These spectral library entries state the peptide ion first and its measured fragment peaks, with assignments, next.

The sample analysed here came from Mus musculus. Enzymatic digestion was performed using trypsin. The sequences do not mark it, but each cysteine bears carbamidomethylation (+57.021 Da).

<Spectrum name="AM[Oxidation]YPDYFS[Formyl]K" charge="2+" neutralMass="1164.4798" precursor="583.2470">
<mass>110.072 120.081 127.087 129.102 130.087 136.076 138.055 147.113 155.081 157.133 175.119 185.128 202.053 203.103 213.087 219.080 231.096 262.139 283.110 318.146 376.150 409.208 495.223 523.213 565.272 566.273 572.269 658.286 678.364 679.358 687.298 738.348 749.393 750.396 784.350 876.418 879.444 947.413 980.487 1051.523</mass>
<rel>11 15 8 18 7 27 100 11 22 12 16 13 31 7 11 47 6 7 8 6 24 11 7 7 7 10 19 7 6 11 8 7 13 20 48 13 10 32 17 9</rel>
<annotation>"" "imm. F" "" "y1-H2O" "y1-NH3" "imm. Y" "" "y1" "b2-CH4SO" "" "" "" "" "" "" "b2" "" "y2" "" "b3-CH4SO" "int YPD" "y3" "" "" "" "" "y4" "" "" "" "y5" "" "" "" "y6" "" "" "y7" "" ""</annotation>
</Spectrum>
P(correct): 0.90

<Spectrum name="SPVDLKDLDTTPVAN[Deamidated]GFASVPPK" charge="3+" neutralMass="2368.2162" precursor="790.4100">
<mass>101.071 110.072 120.081 129.102 136.075 147.113 157.097 169.133 175.120 185.092 197.128 231.097 233.164 244.165 261.157 268.165 284.162 341.218 344.190 383.194 399.186 415.197 416.202 512.271 559.253 592.817 701.365 755.392 802.450 826.407 844.421 917.470 983.508 988.509 1084.557 1087.572 1094.561 1167.584 1184.632 1185.614</mass>
<rel>6 11 20 20 21 10 11 44 11 15 30 6 9 19 14 12 8 100 9 7 11 6 9 10 7 26 7 7 10 8 8 26 7 46 7 11 10 9 21 23</rel>
<annotation>"" "" "imm. F" "y1-H2O" "" "y1" "a2" "int PV-CO" "" "b2" "int PV" "" "" "y2" "" "int PVA" "b3" "y3" "" "int PVAN[Deamidated]" "b4" "" "" "b5" "" "y12^2+" "" "b7" "y8" "" "" "y9" "b9" "y10" "b10" "y11" "" "b11-H2O" "y12" "b11"</annotation>
</Spectrum>
P(correct): 0.98